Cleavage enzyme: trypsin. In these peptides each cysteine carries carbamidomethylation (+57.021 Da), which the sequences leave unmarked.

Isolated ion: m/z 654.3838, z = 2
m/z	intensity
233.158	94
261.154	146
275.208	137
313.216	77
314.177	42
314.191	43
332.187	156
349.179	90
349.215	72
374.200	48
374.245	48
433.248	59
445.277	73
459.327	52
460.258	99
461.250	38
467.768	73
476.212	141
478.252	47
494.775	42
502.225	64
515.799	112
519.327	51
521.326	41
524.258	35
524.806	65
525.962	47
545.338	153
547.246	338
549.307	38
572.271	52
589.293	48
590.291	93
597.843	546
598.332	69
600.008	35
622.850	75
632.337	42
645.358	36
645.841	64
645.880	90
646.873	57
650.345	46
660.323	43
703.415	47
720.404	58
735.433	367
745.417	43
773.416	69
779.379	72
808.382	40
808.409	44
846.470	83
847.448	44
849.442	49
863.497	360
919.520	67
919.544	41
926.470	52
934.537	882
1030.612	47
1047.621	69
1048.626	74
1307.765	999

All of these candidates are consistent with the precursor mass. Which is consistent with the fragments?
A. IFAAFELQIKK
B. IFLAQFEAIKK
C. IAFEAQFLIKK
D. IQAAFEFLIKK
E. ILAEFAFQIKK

B, that is, IFLAQFEAIKK. Matched b and y ions: 3 for A, 12 for B, 3 for C, 3 for D and 3 for E.

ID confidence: 0.99
Identified fragments:
275.208: y2
374.245: b3
445.277: b4
459.327: y4
467.768: y8++
476.212: internal AQFE
515.799: y9-NH3++
597.843: y10++
645.880: precursor-NH3++
720.404: b6
735.433: y6
846.470: y7-NH3
849.442: b7
863.497: y7
934.537: y8
1030.612: y9-NH3
1047.621: y9
1048.626: y9 iso1
1307.765: precursor